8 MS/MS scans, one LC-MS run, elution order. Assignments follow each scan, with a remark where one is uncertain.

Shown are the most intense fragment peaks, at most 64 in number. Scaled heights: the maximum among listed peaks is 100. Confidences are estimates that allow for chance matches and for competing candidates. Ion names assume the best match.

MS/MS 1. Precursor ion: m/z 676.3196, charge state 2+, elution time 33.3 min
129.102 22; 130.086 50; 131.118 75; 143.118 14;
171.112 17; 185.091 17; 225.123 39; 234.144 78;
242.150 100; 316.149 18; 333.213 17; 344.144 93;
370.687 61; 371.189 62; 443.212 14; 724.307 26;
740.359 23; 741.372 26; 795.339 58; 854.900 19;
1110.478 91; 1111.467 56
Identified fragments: y2 +SK 234.144, y7 724.307, y8 +A 795.339, y11 +TDV 1110.478, b2 +LQ 242.150, y1-H2O 129.102, y1-NH3 130.086, b2-NH3 225.123, internal-VA-CO 143.118, internal-VA 171.112, internal-TDV 316.149
Possible identities:
1) LQTDVANSSSN(+0.98)SK 0.75
2) LQTDVAN(+0.98)SSSNSK 0.10
Same sequence; the site is what is uncertain.
Species: Saccharomyces cerevisiae

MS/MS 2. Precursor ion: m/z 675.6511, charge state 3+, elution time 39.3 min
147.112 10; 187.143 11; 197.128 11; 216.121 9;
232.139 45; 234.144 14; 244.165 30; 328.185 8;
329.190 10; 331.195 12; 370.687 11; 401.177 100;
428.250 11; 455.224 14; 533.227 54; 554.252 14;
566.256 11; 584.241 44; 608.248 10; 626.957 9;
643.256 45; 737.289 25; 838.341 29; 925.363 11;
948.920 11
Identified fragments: y1 +K 147.112, y2 +P 244.165, y3 +S 331.195, y5 +C(+45.99)Q 608.248, y6 +E 737.289, y7 +T 838.341, y8 +S 925.363, b4 428.250
Possible identities:
1) KGEIKPSSGTNSTEC(+45.99)QSPK selected as M+1 0.80
2) KGEIKPSSGTN(+0.98)STEC(+45.99)QSPK 0.10
A deamidated peptide is hard to tell from a heavier isotope of the unmodified one.
Species: Saccharomyces cerevisiae

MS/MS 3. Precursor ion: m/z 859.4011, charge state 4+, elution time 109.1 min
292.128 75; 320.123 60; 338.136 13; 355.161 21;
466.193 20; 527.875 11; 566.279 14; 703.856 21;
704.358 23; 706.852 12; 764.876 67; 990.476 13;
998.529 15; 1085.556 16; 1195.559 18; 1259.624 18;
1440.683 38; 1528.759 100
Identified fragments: y8 998.529, y9 +S 1085.556, y11 +SS 1259.624, y14 +PTA 1528.759, y14++ 764.876, y27+++ 990.476, b3 +SSY 338.136, b4 +Q 466.193, b3-H2O 320.123, internal-YQ 292.128
Possible identities:
1) SSYQPVSTTNFEHEN(+0.98)AIPTASSSHNLLMSQR 0.25
2) SSYQPVSTTN(+0.98)FEHENAIPTASSSHNLLMSQR 0.25

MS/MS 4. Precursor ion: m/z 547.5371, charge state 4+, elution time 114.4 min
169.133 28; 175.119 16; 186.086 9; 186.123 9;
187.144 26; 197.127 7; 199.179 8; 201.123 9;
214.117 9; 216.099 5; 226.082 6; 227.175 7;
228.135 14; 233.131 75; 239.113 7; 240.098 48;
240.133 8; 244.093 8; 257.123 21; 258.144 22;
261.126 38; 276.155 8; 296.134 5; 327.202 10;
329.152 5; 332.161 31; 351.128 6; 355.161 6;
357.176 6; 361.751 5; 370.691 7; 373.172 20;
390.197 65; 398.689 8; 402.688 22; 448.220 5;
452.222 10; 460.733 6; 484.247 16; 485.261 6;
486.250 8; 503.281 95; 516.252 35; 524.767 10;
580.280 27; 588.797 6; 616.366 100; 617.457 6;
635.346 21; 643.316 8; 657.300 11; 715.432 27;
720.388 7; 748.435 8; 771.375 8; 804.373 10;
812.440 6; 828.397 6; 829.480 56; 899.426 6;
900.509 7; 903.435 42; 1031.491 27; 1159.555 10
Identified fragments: none made
Possible identities: no confident match

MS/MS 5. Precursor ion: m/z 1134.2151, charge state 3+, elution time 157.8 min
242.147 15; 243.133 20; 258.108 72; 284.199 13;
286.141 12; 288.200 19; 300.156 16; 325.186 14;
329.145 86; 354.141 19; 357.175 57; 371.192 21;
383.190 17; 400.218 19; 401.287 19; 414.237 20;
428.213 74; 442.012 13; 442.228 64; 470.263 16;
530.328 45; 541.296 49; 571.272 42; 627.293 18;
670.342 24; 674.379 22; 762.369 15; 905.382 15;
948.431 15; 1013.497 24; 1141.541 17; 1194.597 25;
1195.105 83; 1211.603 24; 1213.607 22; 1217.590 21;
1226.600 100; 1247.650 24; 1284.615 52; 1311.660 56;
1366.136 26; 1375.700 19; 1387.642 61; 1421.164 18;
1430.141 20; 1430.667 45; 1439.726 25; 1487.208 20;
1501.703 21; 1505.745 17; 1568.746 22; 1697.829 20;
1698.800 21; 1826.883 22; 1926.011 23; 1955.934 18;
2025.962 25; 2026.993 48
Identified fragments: y2 +LR 288.200, y3 +L 401.287, y4 +E 530.328, y11 1311.660, y12 +Q 1439.726, y13 +E 1568.746, y14 +E 1697.829, y17 +AEK 2025.962, y17++ 1013.497, y21++ 1226.600, y24++ +EYD 1430.141, b3 +VAA 242.147, b4 +D 357.175, b5 +A 428.213, b6 +L 541.296, b7 +E 670.342, b9 +YD 948.431, y21-CH4SO++ 1194.597, y21-H2O++ 1217.590, y24-H2O++ 1421.164, a5 400.218, internal-AAD 258.108, internal-DAL 300.156, internal-AADA 329.145, internal-ADAL 371.192, internal-PDTIAE 627.293, y21-CH4SO++ iso1 1195.105
Possible identities:
1) VAADALEYDPDTIAEKEEQGTM(+15.99)SEFIELLR selected as M+1 0.90
Mods: oxidation on M22; Theoretical neutral mass: 3398.6075 Da; Share of listed intensity explained: 56%; Backbone bonds with an ion: 14 of 29; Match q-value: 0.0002; Species: Saccharomyces cerevisiae

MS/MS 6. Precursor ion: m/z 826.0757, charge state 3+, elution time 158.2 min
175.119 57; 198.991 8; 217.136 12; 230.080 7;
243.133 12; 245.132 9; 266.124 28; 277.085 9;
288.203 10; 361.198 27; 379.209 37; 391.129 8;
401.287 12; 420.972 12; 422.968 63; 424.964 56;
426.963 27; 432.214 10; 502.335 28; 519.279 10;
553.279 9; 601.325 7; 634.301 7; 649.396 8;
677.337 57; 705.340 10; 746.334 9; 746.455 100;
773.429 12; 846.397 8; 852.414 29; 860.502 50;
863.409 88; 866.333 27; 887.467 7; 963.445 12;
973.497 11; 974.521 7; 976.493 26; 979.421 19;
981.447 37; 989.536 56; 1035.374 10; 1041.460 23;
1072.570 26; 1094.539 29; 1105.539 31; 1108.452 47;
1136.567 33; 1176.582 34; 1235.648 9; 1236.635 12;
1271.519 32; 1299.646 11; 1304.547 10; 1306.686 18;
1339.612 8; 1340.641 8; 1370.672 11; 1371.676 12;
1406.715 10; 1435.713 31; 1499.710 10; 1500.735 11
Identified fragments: y1 +R 175.119, y2 +I 288.203, y3 +L 401.287, y4 +T 502.335, y5 +F 649.396, y6 +P 746.455, y7 +N 860.502, y8 +E 989.536, y9 +M(+15.99) 1136.567, y10 +Y 1299.646, y11 +A 1370.672, y12 +E 1499.710, b2 +HQ 266.124, b3 +L 379.209, b6 +PSN 677.337, b7 +W 863.409, b7++ 432.214, b8 +I 976.493, b9 +E 1105.539, b9++ 553.279, b10 +A 1176.582, y9-CH4SO 1072.570, y10-CH4SO 1235.648, y11-CH4SO 1306.686, y12-CH4SO 1435.713, b3-H2O 361.198, b7-NH3 846.397, internal-IE 243.133, internal-M(+15.99)E 277.085, internal-M(+15.99)EN 391.129, y11 iso1 1371.676
Possible identities:
1) HQLPSNWIEAYM(+15.99)ENPFTLIR selected as M+1 0.99
Mods: oxidation on M12; Theoretical neutral mass: 2474.2053 Da; Share of listed intensity explained: 59%; Backbone bonds with an ion: 16 of 19; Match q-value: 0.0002; Species: Saccharomyces cerevisiae

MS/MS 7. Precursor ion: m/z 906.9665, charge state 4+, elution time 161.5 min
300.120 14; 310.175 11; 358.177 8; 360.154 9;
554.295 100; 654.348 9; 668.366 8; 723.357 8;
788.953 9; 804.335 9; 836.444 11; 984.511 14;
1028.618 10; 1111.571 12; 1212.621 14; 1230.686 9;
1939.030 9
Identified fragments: y2 +YK 310.175, y4 +PF 554.295, y9 1111.571, y10 +T 1212.621, b6 654.348, b8-H2O 836.444, internal-PDS 300.120, internal-FPD 360.154
Possible identities:
1) LSNPELTVFPDSLEDAVDIDKITSQQTIPFYK selected as M+1 0.60

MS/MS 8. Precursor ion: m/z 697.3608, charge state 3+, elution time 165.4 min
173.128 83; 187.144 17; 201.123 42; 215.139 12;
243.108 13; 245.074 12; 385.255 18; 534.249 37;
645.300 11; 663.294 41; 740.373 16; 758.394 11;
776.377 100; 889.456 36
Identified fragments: y3 +PIR 385.255, y4 +C(+45.99) 534.249, y5 +E 663.294, y6 +L 776.377, y7 +L 889.456, b2 +TV 201.123, b6 645.300, b7 +I 758.394, b7-H2O 740.373, a2 173.128, internal-NQ 243.108, internal-DE 245.074
Possible identities:
1) TVSLDEISLNQLLEC(+45.99)PIR selected as M+1 0.90
Mods: methylthio (MMTS) blocking on C15; Theoretical neutral mass: 2088.0595 Da; Share of listed intensity explained: 93%; Backbone bonds with an ion: 8 of 17; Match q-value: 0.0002; Species: Saccharomyces cerevisiae

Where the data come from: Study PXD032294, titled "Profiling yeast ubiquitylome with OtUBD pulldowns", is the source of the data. The sample analysed here came from Saccharomyces cerevisiae. enzyme=trypsin. The instrument was Q Exactive.